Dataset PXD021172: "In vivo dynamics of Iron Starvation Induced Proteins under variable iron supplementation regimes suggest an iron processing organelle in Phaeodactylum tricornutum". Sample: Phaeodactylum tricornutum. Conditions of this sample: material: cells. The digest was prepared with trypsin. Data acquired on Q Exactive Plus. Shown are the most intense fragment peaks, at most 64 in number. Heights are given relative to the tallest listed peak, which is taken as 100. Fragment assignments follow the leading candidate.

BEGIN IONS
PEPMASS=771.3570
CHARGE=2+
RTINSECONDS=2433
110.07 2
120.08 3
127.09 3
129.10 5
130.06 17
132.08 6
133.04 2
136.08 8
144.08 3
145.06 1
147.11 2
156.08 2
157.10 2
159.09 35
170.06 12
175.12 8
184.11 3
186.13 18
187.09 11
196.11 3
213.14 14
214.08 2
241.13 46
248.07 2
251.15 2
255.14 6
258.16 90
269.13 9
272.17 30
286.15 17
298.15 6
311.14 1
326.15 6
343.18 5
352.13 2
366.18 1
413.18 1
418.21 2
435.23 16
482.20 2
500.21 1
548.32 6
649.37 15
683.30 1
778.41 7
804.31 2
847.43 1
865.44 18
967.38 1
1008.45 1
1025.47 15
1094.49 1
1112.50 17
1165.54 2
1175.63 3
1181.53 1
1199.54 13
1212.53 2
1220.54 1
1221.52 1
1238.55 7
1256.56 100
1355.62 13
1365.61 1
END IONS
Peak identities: VG-CO internal 129.10, imm C(cam) 133.04, imm Y 136.08, GS internal 145.06, VG internal 157.10, imm W 159.09, y1 175.12, SC[Carbamidomethyl] internal 248.07, y2-NH3 255.14, a2 258.16, y2 272.17, b2 286.15, b3 343.18, y3-NH3 418.21, y3 435.23, y4 548.32, y5 649.37, y6 778.41, y7-H2O 847.43, y7 865.44, y8 1025.47, y9-H2O 1094.49, y9 1112.50, y10-H2O 1181.53, y10 1199.54, y11-H2O 1238.55, y11 1256.56, y12 1355.62
Possible sequences:
1. WVGSSC[Carbamidomethyl]SETLYPR, confident
Modified residues: carbamidomethylation on C6
Chemical formula: C67H100N18O22S
Monoisotopic mass: 1540.6980 Da
Precursor mass error: +0.9 ppm
Matched intensity: 70%
Cleavages seen: 12 of 12
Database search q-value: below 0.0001
Source protein: Glutathione S-transferase (PTTT1_LOCUS40471, A0A8J9XAF6)
Taxon: Phaeodactylum tricornutum
Order not fixed by the main ion series: none